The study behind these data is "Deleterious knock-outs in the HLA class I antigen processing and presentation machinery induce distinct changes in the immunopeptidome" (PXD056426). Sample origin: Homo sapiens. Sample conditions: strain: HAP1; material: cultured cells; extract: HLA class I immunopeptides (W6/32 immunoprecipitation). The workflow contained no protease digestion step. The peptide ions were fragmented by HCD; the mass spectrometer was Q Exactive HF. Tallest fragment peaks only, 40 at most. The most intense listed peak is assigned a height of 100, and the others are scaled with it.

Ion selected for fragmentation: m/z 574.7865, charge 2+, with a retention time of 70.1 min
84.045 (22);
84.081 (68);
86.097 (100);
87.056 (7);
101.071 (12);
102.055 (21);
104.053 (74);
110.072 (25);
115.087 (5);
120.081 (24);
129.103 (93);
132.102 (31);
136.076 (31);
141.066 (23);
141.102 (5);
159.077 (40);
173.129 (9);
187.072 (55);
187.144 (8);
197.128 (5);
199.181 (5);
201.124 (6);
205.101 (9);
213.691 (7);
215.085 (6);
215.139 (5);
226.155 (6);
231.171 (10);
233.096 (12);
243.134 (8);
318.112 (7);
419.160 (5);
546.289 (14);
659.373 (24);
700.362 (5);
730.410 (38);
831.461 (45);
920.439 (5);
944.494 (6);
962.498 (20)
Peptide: GEMTALREEL, 99%
Modifications: none | Formula: C47H81N13O18S | Calculated mass: 1147.5543 Da | Error: +3.6 ppm | Bonds covered: 6 of 9 | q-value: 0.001 | Species: Homo sapiens | Measured neutral mass: 1147.558 Da
Marked peaks: 86.097 -> immonium L/I | 104.053 -> immonium M | 187.072 -> b2 | 831.461 -> y7 | 159.077 -> a2 | 730.410 -> y6 | 132.102 -> y1 | 659.373 -> y5 | 84.045 -> immonium E-18 | 102.055 -> immonium E | 962.498 -> y8 | 546.289 -> y4 | 233.096 -> MT internal | 205.101 -> MT-28 internal | 243.134 -> y2-18 | 318.112 -> b3 | 944.494 -> y8-18 | 215.085 -> MT-18 internal | 419.160 -> b4